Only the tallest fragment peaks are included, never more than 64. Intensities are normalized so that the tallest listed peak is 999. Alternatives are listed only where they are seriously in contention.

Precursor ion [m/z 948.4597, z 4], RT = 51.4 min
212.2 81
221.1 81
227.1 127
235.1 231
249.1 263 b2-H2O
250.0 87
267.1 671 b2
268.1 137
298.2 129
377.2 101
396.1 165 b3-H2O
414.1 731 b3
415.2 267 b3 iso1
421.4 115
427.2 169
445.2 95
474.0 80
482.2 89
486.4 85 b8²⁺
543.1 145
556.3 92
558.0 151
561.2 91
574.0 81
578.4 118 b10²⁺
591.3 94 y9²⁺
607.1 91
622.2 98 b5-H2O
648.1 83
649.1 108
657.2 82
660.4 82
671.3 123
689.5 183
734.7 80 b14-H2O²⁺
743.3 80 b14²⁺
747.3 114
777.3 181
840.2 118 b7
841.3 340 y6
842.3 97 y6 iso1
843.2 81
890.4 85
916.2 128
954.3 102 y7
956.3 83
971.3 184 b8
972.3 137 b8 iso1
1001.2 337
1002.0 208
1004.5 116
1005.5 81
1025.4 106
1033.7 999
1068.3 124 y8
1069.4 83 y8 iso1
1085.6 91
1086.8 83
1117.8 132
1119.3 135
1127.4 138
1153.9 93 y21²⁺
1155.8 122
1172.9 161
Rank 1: EHFPEAEMIAGTATAGIPHAALAADHLNLPM[Oxidation]C[Carbamidomethyl]YVR (secure)
Calculated mass: 3789.8066 Da | Precursor mass error: +0.8 ppm | Explained intensity: 39% | Cleavages seen: 10 of 34 | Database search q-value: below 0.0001 | From protein: Orotate phosphoribosyltransferase (pyrE, P25972) | Location: 66-100 | Taxon: Bacillus subtilis

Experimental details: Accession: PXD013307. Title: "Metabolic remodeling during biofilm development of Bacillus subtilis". The biological source of the sample is Bacillus subtilis subsp. subtilis NCIB 3610 = ATCC 6051 = DSM 10. Sample details: strain: NCIB 3610; material: pellicle biofilm cells; time: 32 h. Protein digestion was performed with trypsin. The spectra were recorded with HCD fragmentation. MS2 resolution: low (0.5 m/z tolerance).